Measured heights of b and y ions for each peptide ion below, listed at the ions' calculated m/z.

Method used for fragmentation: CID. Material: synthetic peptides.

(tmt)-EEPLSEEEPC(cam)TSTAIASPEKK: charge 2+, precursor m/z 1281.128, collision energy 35
359.213[10] "b1"|488.255[240] "b2"|585.308[30] "b3"|698.392[110] "b4"|759.877[10] "y14++"|
785.424[90] "b5"|843.493[20] "y8"|888.920[30] "y16++"|914.467[220] "b6"|932.436[20] "y17++"|
944.541[90] "y9"|988.978[30] "y18++"|1031.573[140] "y10"|1037.504[50] "y19++"|1043.509[360] "b7"|
1102.025[20] "y20++"|1132.621[80] "y11"|1172.552[999] "b8"|1208.075[20] "b20++"|1292.651[40] "y12"|
1389.704[879] "y13"|1429.635[40] "b10"|1518.747[200] "y14"|1530.683[50] "b11"|1617.715[60] "b12"|
1647.789[130] "y15"|1776.832[60] "y16"|1863.864[90] "y17"

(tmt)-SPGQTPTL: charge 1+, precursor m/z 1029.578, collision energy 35
317.202[70] "b1"|330.202[30] "y3"|431.250[30] "y4"|471.276[50] "b3"|599.335[380] "b4"|
700.383[859] "b5"|713.383[999] "y7"|797.435[10] "b6"|898.483[160] "b7"

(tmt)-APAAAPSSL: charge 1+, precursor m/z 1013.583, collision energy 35
301.207[70] "b1"|398.260[30] "b2"|403.219[150] "y4"|469.297[170] "b3"|474.256[40] "y5"|
540.334[529] "b4"|545.293[10] "y6"|611.371[999] "b5"|708.424[20] "b6"|713.383[509] "y8"|
795.456[80] "b7"|882.488[160] "b8"